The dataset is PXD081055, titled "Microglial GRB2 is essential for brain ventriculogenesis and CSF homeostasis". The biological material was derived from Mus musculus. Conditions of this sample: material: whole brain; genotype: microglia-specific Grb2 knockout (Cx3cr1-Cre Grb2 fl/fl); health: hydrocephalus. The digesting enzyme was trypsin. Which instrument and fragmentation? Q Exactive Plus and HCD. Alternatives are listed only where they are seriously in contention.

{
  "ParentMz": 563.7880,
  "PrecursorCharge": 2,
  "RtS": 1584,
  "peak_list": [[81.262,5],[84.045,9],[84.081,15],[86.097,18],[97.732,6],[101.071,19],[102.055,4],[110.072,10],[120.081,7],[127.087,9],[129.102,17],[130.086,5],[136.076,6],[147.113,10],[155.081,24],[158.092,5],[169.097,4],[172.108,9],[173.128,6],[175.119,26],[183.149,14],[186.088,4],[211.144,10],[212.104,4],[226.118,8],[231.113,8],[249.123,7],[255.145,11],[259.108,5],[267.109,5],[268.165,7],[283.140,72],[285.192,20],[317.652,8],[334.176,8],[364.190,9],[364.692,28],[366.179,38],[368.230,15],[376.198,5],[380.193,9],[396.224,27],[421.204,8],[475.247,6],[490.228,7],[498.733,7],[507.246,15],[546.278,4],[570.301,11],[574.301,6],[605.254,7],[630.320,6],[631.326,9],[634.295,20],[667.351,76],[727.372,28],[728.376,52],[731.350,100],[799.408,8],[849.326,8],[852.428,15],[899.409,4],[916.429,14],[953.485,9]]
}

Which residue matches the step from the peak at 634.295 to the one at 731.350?
Gap of 97.055 observed, consistent with residue mass 97.053 for proline (P).

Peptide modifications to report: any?
Yes, the peptide carries oxidation on M9.

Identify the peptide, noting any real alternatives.
LPGQPPASM(ox)GR
Confidence: very high

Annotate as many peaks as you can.
Imm-Q-NH3 = 84.05; Imm-L/I = 86.10; Imm-Q = 101.07; y1-NH3 = 158.09; y1 = 175.12; a2 = 183.15; b2 = 211.14; b3 = 268.17; int. PGQ = 283.14; y6²⁺ = 317.65; y7-CH4SO²⁺ = 334.18; y7²⁺ = 366.18; a4 = 368.23; int. PGQP = 380.19; b4 = 396.22; y8-H2O²⁺ = 421.20; y10-CH4SO²⁺ = 475.25; y10-NH3²⁺ = 498.73; y10²⁺ = 507.25; y6-CH4SO = 570.30; y6 = 634.30; y7-CH4SO = 667.35; y7 = 731.35; y9-CH4SO = 852.43; y9-NH3 = 899.41; y9 = 916.43